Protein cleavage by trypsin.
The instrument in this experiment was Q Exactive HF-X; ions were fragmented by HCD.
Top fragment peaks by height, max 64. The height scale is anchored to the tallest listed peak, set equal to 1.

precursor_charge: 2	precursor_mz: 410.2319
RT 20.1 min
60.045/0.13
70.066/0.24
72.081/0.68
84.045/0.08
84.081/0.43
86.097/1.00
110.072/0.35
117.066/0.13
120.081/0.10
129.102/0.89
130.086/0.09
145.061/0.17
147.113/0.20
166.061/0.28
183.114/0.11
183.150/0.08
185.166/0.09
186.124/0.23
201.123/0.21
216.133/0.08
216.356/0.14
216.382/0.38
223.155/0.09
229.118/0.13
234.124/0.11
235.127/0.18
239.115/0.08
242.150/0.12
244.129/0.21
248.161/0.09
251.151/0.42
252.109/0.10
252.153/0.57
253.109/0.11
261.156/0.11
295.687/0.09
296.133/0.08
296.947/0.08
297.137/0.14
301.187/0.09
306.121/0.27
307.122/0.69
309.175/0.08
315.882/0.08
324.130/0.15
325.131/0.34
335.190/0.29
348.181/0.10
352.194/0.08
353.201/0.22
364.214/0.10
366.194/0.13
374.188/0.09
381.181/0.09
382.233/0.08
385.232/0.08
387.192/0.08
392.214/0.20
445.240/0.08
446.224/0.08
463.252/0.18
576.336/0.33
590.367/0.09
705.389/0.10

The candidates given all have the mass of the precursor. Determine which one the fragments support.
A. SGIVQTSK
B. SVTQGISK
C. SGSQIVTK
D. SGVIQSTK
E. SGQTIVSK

The answer is D.

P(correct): 0.99
Marked peaks:
| m/z | ion |
|---|---|
| 60.045 | a1 |
| 72.081 | immonium V |
| 84.045 | immonium Q-NH3 |
| 84.081 | immonium K-NH3 |
| 86.097 | immonium L/I |
| 117.066 | a2 |
| 129.102 | y1-H2O |
| 130.086 | y1-NH3 |
| 145.061 | b2 |
| 147.113 | y1 |
| 216.133 | a3 |
| 244.129 | b3 |
| 248.161 | y2 |
| 335.190 | y3 |
| 445.240 | y4-H2O |
| 446.224 | y4-NH3 |
| 463.252 | y4 |
| 576.336 | y5 |